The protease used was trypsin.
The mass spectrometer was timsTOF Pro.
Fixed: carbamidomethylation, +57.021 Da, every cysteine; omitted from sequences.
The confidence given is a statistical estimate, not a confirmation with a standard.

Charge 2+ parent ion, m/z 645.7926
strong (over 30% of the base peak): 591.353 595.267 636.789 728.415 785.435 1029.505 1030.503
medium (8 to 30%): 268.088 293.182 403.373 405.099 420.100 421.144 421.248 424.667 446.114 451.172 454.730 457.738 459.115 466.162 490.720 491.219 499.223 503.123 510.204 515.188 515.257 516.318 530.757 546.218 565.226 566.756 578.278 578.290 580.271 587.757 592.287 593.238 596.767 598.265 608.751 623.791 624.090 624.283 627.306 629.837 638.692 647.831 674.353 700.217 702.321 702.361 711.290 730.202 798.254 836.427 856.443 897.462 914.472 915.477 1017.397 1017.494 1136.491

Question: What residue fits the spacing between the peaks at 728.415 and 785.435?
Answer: A difference of 57.020 is observed; it matches glycine (G), residue mass 57.021.

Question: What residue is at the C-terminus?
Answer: It is arginine (R).

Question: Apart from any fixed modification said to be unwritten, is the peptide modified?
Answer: Nope.

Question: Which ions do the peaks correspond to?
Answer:
| m/z | ion |
|---|---|
| 421.248 | y3 |
| 457.738 | y8^2 |
| 515.257 | y9^2 |
| 591.353 | y5 |
| 595.267 | y10^2 |
| 636.789 | p-18^2 |
| 700.217 | b6 |
| 728.415 | y6 |
| 785.435 | y7 |
| 897.462 | y8-17 |
| 914.472 | y8 |
| 1017.397 | b9 |
| 1029.505 | y9 |

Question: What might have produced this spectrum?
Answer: {"TCDEGHGIFVR": "high, 99%"}

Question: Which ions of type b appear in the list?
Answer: b6 and b9.

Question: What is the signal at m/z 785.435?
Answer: The peak at m/z 785.435 is the ion y7, which here means the last 7 residues (GHGIFVR), charge 1+.